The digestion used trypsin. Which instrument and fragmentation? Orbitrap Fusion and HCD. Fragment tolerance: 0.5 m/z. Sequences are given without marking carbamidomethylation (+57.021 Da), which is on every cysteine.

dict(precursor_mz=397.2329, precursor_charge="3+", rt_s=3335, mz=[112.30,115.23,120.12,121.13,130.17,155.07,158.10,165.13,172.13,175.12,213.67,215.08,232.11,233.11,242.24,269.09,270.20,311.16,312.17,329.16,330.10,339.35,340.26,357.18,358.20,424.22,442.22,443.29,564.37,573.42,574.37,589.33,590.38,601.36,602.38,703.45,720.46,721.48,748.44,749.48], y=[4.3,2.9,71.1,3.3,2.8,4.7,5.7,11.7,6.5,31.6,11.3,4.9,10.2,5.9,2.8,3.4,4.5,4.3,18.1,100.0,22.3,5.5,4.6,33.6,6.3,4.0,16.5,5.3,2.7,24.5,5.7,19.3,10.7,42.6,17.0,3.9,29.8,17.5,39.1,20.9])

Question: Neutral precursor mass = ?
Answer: The m/z less the proton mass (1.00728), all multiplied by 3, is 1188.677 Da.

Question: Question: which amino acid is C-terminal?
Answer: Arginine, written R.

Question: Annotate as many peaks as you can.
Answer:
* 329.16 = y3
* 120.12 = immonium F
* 601.36 = b5
* 748.44 = b6
* 357.18 = b3
* 175.12 = y1
* 749.48 = b6 M+1
* 589.33 = y5
* 312.17 = y3-NH3
* 602.38 = b5 M+1
* 442.22 = y4
* 165.13 = y3++
* 232.11 = y2
* 358.20 = b3 M+1
* 158.10 = y1-NH3
* 443.29 = y4 M+1
* 215.08 = y2-NH3
* 270.20 = b2
* 311.16 = y3-H2O
* 424.22 = y4-H2O
* 242.24 = a2

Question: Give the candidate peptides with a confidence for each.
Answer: RISPFFIPGR
Est. probability: 0.99